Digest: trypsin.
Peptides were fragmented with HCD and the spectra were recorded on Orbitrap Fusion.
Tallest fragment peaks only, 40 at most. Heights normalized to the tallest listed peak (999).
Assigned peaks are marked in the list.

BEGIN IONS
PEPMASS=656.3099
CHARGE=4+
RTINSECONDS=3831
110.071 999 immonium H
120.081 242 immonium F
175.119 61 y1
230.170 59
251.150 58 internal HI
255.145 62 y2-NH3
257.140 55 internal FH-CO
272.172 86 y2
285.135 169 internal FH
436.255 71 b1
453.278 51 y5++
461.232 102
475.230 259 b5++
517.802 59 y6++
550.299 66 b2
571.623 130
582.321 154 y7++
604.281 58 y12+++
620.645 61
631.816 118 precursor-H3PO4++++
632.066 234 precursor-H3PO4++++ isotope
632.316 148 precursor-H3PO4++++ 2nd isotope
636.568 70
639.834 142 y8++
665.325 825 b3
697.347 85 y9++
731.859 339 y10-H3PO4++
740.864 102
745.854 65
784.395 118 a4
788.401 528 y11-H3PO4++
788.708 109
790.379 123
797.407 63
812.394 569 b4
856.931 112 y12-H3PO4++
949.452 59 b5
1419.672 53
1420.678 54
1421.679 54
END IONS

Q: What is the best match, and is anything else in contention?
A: [+304.2071]-MNDFHIS[+79.9663]DDEEK[+304.2071]NSPR, probability 0.99

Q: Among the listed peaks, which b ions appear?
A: b1, b2, b3, b4 and b5.

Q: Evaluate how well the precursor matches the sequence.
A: The error is +1.0 ppm, given a calculated m/z of 656.3092.

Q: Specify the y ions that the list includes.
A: y1, y2, y5, y6, y7, y8, y9 and y12.